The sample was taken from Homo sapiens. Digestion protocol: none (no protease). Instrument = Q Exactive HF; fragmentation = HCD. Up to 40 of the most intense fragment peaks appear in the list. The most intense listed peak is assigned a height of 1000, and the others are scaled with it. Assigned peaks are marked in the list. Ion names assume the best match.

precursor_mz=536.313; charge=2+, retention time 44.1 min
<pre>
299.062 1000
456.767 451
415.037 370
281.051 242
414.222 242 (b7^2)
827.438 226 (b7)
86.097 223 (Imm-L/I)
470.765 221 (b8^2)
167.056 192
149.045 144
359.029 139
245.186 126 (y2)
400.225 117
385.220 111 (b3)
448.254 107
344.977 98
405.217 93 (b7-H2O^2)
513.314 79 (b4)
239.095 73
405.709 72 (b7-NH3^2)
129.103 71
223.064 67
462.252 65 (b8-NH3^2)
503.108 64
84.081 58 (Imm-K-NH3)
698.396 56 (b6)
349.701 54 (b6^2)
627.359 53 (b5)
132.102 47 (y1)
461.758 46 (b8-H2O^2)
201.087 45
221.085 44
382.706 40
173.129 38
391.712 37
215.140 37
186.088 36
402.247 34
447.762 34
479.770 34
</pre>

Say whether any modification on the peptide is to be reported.
No, nothing to report.

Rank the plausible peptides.
REVKNAEIL
Match probability: 99%

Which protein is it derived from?
Kinesin-like protein KIF15 (KIF15, Q9NS87), residues 1184 to 1192.

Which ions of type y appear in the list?
y1 and y2.

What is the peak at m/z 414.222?
m/z 414.222 is due to b7^2, that is, the first 7 residues (REVKNAE), charge 2+.

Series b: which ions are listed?
b3, b4, b5, b6, b7 and b8.